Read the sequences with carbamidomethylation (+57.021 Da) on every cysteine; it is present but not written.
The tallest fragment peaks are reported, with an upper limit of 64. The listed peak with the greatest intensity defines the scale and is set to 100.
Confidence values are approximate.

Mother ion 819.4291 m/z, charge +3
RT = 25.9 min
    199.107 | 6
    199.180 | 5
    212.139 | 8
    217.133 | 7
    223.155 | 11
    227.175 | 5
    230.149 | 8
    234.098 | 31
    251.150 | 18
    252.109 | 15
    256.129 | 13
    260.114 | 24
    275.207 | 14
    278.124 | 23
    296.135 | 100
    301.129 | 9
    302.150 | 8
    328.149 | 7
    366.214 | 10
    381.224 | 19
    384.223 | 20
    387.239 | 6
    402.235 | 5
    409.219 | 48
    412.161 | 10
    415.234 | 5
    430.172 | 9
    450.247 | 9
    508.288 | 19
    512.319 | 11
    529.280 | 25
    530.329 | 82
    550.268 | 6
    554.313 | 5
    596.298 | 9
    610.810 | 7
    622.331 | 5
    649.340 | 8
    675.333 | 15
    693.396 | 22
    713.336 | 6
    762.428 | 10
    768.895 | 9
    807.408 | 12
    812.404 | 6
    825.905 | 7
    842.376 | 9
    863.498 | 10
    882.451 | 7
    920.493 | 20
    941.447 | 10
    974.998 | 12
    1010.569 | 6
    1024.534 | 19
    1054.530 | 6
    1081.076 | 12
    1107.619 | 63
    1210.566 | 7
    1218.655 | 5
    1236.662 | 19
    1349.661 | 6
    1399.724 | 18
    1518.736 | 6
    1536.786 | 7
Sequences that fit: {"GTHLVNAGGIHYEPFGIYPGTKK": "99%"}
Molecular formula: C114H170N30O31; Monoisotopic mass: 2455.2648 Da; Mass error: +0.3 ppm; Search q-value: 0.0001; Protein: Methionine-binding lipoprotein MetQ (metQ, C7G9Q7); Species: Roseburia intestinalis
Identified fragments:
    199.107 | 6 <?>
    199.180 | 5 <?>
    212.139 | 8 <int. TK-H2O>
    217.133 | 7 <?>
    223.155 | 11 <int. HL-CO>
    227.175 | 5 <?>
    230.149 | 8 <int. TK>
    234.098 | 31 <?>
    251.150 | 18 <int. HL>
    252.109 | 15 <?>
    256.129 | 13 <int. PGT>
    260.114 | 24 <?>
    275.207 | 14 <y2>
    278.124 | 23 <b3-H2O>
    296.135 | 100 <b3>
    301.129 | 9 <int. HY>
    302.150 | 8 <int. PFG>
    328.149 | 7 <?>
    366.214 | 10 <?>
    381.224 | 19 <a4>
    384.223 | 20 <int. PGTK>
    387.239 | 6 <?>
    402.235 | 5 <?>
    409.219 | 48 <b4>
    412.161 | 10 <int. HYE-H2O>
    415.234 | 5 <int. PFGI>
    430.172 | 9 <int. HYE>
    450.247 | 9 <?>
    508.288 | 19 <b5>
    512.319 | 11 <y5-H2O>
    529.280 | 25 <b11^2>
    530.329 | 82 <y5>
    550.268 | 6 <?>
    554.313 | 5 <y10^2>
    596.298 | 9 <?>
    610.810 | 7 <b12^2>
    622.331 | 5 <b6>
    649.340 | 8 <?>
    675.333 | 15 <b13^2>
    693.396 | 22 <y6>
    713.336 | 6 <?>
    762.428 | 10 <?>
    768.895 | 9 <y13^2>
    807.408 | 12 <b9>
    812.404 | 6 <?>
    825.905 | 7 <b16^2>
    842.376 | 9 <?>
    863.498 | 10 <y8>
    882.451 | 7 <b17^2>
    920.493 | 20 <b10>
    941.447 | 10 <?>
    974.998 | 12 <y18^2>
    1010.569 | 6 <y9>
    1024.534 | 19 <y19^2>
    1054.530 | 6 <?>
    1081.076 | 12 <y20^2>
    1107.619 | 63 <y10>
    1210.566 | 7 <?>
    1218.655 | 5 <y11-H2O>
    1236.662 | 19 <y11>
    1349.661 | 6 <b13>
    1399.724 | 18 <y12>
    1518.736 | 6 <?>
    1536.786 | 7 <y13>

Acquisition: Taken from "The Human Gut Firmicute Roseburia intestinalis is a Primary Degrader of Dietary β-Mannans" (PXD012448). Source species: Roseburia intestinalis L1-82. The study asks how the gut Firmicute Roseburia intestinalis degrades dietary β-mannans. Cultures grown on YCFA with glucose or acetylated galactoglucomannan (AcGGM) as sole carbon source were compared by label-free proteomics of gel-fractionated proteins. Experimental condition: strain: L1-82; genome: PRJNA30005; medium: YCFA with 0.5% glucose; time: mid-exponential phase. Protease for the digest: trypsin. Instrument: Q Exactive, HCD.